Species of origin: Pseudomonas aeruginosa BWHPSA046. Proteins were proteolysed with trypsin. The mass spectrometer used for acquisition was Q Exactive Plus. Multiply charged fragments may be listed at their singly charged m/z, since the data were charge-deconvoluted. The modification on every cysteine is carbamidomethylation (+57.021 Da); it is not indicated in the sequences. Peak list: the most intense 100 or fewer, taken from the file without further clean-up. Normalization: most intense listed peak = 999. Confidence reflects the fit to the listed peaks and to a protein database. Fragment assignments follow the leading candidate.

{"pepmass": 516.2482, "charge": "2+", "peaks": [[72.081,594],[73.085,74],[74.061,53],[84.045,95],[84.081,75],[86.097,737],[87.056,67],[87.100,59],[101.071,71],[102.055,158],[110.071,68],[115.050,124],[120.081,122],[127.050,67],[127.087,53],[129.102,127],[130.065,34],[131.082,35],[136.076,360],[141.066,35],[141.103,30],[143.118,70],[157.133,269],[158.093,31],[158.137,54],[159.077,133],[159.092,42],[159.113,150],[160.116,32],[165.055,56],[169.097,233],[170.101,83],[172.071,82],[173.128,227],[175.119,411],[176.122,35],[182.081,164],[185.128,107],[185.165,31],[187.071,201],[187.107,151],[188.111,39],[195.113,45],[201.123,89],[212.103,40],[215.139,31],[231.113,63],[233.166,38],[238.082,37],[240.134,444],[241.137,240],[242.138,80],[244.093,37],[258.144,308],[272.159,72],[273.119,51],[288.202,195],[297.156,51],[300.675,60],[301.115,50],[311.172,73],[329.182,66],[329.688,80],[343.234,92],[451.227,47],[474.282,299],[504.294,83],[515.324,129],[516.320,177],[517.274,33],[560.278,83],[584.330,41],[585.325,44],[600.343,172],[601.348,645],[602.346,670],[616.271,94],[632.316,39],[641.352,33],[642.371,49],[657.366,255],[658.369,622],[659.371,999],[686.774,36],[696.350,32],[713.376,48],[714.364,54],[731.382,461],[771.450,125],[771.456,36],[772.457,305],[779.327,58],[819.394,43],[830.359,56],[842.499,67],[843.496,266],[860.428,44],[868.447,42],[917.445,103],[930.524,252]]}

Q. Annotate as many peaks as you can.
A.
- 86.097: Imm-L/I
- 602.346: y4
- 731.382: y5
- 175.119: y1
- 474.282: y3
- 288.202: y2
- 102.055: Imm-E
- 115.050: b2
- 917.445: y7
- 84.045: Imm-E-18
- 172.071: b3
- 101.071: Imm-Q
- 87.056: a2
- 87.100: Imm-L/I isotope
- 714.364: y5-17
- 273.119: a4
- 301.115: b4
- 713.376: y5-18
- 860.428: y6
- 159.092: Imm-W
- 584.330: y4-18
- 244.093: GGE internal
- 176.122: y1 isotope
- 158.093: y1-17

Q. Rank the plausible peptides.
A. {"GGGEEQWLR": 0.99}

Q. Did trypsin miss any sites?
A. Zero missed sites.

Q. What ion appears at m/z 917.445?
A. For m/z 917.445, the assignment is y7: the last 7 residues (GEEQWLR), charge 1+.